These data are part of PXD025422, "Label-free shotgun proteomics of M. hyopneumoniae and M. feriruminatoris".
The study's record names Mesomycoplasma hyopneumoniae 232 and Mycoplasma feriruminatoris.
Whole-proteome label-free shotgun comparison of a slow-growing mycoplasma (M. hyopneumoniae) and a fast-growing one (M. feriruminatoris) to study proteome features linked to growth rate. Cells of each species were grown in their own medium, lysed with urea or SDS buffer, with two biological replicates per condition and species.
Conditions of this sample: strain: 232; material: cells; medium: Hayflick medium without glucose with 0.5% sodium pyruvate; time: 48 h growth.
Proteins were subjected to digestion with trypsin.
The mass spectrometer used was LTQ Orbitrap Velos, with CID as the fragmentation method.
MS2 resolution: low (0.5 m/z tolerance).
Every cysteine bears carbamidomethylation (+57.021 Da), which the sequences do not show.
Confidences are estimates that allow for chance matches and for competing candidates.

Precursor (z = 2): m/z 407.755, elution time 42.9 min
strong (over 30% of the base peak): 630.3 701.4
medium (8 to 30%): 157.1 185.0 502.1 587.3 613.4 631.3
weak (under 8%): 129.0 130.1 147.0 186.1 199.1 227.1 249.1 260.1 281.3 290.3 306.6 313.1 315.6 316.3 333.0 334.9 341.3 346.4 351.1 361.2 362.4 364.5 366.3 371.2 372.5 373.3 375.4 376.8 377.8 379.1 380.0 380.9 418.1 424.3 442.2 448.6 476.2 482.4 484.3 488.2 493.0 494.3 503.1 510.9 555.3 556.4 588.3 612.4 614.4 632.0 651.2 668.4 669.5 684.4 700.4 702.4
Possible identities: {"LAQELIK": "98%"}
Formula: C37H67N9O11
Calculated monoisotopic mass: 813.4960 Da
Cleavages seen: 6 of 6
Species: Mesomycoplasma hyopneumoniae
Annotated peaks:
y1+ 147.0
a2+ 157.1
b2+ 185.0
y2+ 260.1
b3+ 313.1
y3+ 373.3
b4+ 442.2
y4-H2O+ 484.3
y4+ 502.1
y4+ isotope 503.1
b5+ 555.3
b5+ isotope 556.4
y5-H2O+ 612.4
y5-NH3+ 613.4
y5-NH3+ isotope 614.4
y5+ 630.3
y5+ isotope 631.3
b6+ 668.4
b6+ isotope 669.5
y6+ 701.4
y6+ isotope 702.4